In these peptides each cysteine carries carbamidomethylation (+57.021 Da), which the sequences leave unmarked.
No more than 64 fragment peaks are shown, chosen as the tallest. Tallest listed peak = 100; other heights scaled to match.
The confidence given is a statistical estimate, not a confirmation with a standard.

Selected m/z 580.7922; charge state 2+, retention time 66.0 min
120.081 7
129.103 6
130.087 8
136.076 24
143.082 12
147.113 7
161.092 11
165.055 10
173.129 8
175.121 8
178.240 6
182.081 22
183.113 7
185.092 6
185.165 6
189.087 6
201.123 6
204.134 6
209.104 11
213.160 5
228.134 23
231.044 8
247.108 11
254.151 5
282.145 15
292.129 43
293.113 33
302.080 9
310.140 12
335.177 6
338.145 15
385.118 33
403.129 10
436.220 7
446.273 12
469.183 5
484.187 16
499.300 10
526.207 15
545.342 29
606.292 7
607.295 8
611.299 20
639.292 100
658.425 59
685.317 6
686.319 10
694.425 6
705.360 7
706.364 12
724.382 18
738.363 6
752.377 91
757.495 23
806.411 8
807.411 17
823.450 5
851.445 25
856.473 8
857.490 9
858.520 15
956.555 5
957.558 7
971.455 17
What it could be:
1. AHEMGLIVQY (prob. 99%)
PTMs: none | Elemental formula: C52H81N13O15S | Calculated monoisotopic mass: 1159.5696 Da | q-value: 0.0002 | Measured neutral mass: 1159.570 Da | Termini: one end was not made by the enzyme | Order not shown by the fragments: A1-H2
Annotated peaks:
* 136.076 = immonium Y
* 182.081 = y(1)
* 209.104 = b(2)
* 292.129 = y(2)-H2O
* 293.113 = y(2)-NH3
* 310.140 = y(2)
* 338.145 = b(3)
* 469.183 = b(4)
* 526.207 = b(5)
* 611.299 = a(6)
* 639.292 = b(6)
* 724.382 = a(7)
* 752.377 = b(7)
* 806.411 = y(7)-NH3
* 823.450 = a(8)
* 851.445 = b(8)

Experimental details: Sample organism: Moorella thermoacetica ATCC 39073. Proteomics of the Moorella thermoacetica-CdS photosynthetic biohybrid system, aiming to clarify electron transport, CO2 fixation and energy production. Proteins extracted with 1% SDS and 8 M urea, sonicated, trypsin digested, C18 spin column cleanup; EASY-nano-LC 1200 coupled to Orbitrap Fusion Lumos, DDA, label-free. The sample: strain: ATCC 39073. Enzyme used for proteolysis: trypsin. Data were collected with HCD fragmentation on Orbitrap Fusion Lumos.